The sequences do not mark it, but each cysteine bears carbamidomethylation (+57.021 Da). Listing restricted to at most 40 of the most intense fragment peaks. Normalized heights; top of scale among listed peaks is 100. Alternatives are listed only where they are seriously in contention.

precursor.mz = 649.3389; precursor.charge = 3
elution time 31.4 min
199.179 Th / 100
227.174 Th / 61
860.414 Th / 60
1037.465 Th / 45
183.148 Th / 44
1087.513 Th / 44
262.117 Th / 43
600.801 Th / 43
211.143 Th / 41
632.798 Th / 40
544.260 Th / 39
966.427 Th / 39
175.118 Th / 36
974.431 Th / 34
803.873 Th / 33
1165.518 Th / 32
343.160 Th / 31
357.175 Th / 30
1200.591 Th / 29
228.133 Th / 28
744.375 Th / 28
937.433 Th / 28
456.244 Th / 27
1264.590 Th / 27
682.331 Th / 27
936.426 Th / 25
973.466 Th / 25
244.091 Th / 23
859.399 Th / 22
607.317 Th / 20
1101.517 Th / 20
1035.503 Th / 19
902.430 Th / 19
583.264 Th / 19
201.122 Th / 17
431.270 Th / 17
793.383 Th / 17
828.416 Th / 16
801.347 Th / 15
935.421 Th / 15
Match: ILLNEVVQAGDM(ox)TDKQR (prob. 0.99)
Formula: C81H140N24O29S
Bond coverage: 9 of 16
Stretches of unproven order: N4-E5, G10-D14, K15-Q16
What each peak is: 175.12 (y1), 431.27 (y3), 966.43 (y8), 1037.47 (y9), 1165.52 (y10), 583.26 (y10++), 1264.59 (y11), 632.80 (y11++), 682.33 (y12++), 803.87 (y14++), 860.41 (y15++), 227.17 (b2), 902.43 (y8-CH4SO), 973.47 (y9-CH4SO), 1101.52 (y10-CH4SO), 1200.59 (y11-CH4SO), 600.80 (y11-CH4SO++), 828.42 (y15-CH4SO++), 199.18 (a2), 228.13 (internal-LN), 244.09 (internal-NE), 343.16 (internal-NEV), 357.18 (internal-LNE), 456.24 (internal-LNEV)

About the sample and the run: Peptides were produced with trypsin as the protease. For these measurements the instrument was Orbitrap Fusion Lumos and fragmentation was done by HCD.